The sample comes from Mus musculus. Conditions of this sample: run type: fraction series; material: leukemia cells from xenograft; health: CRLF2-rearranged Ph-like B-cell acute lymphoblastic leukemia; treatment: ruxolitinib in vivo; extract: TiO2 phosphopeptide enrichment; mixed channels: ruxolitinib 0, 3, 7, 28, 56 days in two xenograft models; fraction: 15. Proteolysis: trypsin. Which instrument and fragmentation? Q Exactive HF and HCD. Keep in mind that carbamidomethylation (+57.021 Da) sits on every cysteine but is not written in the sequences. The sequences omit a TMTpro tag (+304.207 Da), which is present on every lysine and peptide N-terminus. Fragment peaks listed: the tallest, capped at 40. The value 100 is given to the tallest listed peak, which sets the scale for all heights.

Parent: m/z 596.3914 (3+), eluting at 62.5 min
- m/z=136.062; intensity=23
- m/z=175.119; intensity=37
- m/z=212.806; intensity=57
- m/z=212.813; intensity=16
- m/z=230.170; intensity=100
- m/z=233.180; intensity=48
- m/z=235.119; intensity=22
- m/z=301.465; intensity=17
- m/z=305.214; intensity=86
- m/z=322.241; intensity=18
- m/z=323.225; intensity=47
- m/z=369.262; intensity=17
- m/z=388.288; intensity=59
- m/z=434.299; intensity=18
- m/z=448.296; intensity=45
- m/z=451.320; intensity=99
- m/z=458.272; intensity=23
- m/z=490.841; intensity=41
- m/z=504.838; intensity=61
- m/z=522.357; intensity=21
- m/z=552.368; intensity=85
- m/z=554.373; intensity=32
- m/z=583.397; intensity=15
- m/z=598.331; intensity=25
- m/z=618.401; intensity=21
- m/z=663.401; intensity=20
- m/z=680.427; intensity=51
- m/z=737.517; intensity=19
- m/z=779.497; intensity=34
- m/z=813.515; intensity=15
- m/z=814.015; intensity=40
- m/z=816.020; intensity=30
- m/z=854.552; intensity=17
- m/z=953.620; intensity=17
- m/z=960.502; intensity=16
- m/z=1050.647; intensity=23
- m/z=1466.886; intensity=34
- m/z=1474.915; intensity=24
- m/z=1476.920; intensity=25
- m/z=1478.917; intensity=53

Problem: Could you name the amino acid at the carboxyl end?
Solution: That is lysine (K).

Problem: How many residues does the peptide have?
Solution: A total of 8 residues.

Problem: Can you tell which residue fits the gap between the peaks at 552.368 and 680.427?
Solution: Gap 128.059: glutamine (Q), residue mass 128.059.

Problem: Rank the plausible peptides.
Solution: KGTLVQTK
ID confidence: 99%
Alternative assignments: -

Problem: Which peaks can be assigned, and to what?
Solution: 451.320: y(1) | 552.368: y(2) | 680.427: y(3) | 779.497: y(4) | 1050.647: y(7) | 737.517: b(1) | 369.262: b(1)(2+) | 448.296: b(3)(2+) | 504.838: b(4)(2+) | 554.373: b(5)(2+) | 618.401: b(6)(2+) | 663.401: y(3)-NH3 | 305.214: intact tag

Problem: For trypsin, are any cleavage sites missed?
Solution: Uncut after K1; total 1.

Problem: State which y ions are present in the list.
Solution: y1, y2, y3, y4 and y7.

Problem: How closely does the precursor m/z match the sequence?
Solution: Calc. m/z 596.3905, error +1.4 ppm.